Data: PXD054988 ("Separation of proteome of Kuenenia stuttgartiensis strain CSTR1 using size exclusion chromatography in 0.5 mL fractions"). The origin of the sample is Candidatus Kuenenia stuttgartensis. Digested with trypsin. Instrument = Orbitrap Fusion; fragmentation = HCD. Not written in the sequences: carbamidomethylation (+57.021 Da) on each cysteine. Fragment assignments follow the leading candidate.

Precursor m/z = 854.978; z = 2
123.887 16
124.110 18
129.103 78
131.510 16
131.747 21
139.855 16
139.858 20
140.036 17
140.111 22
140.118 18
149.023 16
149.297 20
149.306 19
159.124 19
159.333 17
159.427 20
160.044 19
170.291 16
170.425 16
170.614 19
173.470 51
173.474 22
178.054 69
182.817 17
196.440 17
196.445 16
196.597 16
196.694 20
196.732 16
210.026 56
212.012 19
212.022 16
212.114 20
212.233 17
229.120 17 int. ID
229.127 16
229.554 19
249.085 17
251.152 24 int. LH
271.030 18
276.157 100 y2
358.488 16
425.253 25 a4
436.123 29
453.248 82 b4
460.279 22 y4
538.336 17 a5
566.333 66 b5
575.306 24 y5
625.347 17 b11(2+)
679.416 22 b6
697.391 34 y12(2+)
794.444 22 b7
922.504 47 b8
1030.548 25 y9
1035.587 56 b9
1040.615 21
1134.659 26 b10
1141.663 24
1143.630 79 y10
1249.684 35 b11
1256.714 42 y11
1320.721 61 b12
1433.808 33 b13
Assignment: TTLHIIDQLVDAIKE
Confidence: confident, 99%
Close rivals: none found
PTMs: none; Monoisotopic mass: 1707.9407 Da; Explained intensity: 48%; Backbone bonds with an ion: 11 of 14; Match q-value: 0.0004; Species: Kuenenia stuttgartiensis; Residues the ladder does not order: T1-L3, K14-E15